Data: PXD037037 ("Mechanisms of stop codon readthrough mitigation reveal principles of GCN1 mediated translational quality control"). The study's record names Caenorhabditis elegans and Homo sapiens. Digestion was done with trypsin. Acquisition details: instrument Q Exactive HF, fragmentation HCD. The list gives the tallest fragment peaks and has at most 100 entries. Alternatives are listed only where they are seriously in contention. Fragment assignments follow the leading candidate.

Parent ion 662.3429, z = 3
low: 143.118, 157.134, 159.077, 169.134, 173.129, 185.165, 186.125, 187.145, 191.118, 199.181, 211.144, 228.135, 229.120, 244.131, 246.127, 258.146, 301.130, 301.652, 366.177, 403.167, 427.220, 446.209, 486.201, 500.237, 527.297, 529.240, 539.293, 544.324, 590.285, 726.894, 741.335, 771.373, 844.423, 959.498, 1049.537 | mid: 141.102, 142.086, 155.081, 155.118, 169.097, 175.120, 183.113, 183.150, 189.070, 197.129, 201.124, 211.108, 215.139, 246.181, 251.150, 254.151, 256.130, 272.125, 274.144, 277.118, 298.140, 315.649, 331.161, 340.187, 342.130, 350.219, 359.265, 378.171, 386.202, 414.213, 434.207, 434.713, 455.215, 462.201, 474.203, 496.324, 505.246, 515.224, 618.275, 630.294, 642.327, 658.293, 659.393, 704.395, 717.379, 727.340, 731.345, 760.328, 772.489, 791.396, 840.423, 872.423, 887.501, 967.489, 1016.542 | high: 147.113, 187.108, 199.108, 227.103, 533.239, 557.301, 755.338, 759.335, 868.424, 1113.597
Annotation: y1 = 147.113 | y2 = 246.181 | y3 = 359.265 | y4 = 496.324 | y5 = 659.393 | y7 = 887.501 | y8 = 1016.542 | y9 = 1113.597 | y9^2 = 557.301 | y12^2 = 726.894 | b2 = 274.144 | b3 = 331.161 | b4 = 462.201 | b5 = 533.239 | b6 = 630.294 | b6^2 = 315.649 | b7 = 759.335 | b8 = 872.423 | b2-H2O = 256.130 | b5-H2O = 515.224 | a4 = 434.207 | a5 = 505.246 | a7 = 731.345 | a8 = 844.423 | int. APE = 298.140 | int. PEL = 340.187 | int. PED = 342.130 | int. HLV = 350.219 | int. LYH = 414.213 | int. K(+58.01)GMA = 446.209 | int. LPED = 455.215 | int. LYHL = 527.297 | int. DLYH = 529.240 | int. PEDLY = 618.275 | int. PEDLYH = 755.338
Plausible peptides:
  SK(+58.01)GMAPELPEDLYHLVK, 0.70
  another sequence or form, 0.30